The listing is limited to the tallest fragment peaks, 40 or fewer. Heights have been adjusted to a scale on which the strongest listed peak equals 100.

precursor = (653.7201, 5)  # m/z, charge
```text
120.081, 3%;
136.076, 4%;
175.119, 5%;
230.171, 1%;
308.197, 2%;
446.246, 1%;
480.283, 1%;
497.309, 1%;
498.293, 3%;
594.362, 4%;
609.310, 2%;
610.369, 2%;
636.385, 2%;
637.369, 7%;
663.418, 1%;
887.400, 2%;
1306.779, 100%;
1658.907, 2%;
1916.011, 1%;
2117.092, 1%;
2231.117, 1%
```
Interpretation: (tmt)-DTYYDFDAEAADHK(tmt)QEEDMK(tmt)R - probable
Formula: C133[13C]12H217N32[15N]3O48S; Monoisotopic mass: 3263.5650 Da; Mass error: -0.3 ppm; Explained intensity: 17%; Cleavages seen: 8 of 20; Protein match: Transcription elongation factor SPT6 (SUPT6H, Q7KZ85); Protein's organism: Homo sapiens; Measured neutral mass: 3263.564 Da
Peak labels: 175.119 = y1 | 663.418 = y3 | 1658.907 = y9 | 1916.011 = y12 | 2231.117 = y15 | 446.246 = b2 | 609.310 = b3 | 887.400 = b5 | 120.081 = Imm-F | 136.076 = Imm-Y | 230.171 = intact tag

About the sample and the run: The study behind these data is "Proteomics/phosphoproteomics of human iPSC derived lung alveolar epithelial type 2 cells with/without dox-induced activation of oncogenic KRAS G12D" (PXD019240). Sample species: Homo sapiens. The proteins had been digested by trypsin. The instrument was Q Exactive HF-X. Processing: isotope clusters collapsed and converted to charge 1; other peaks left as measured.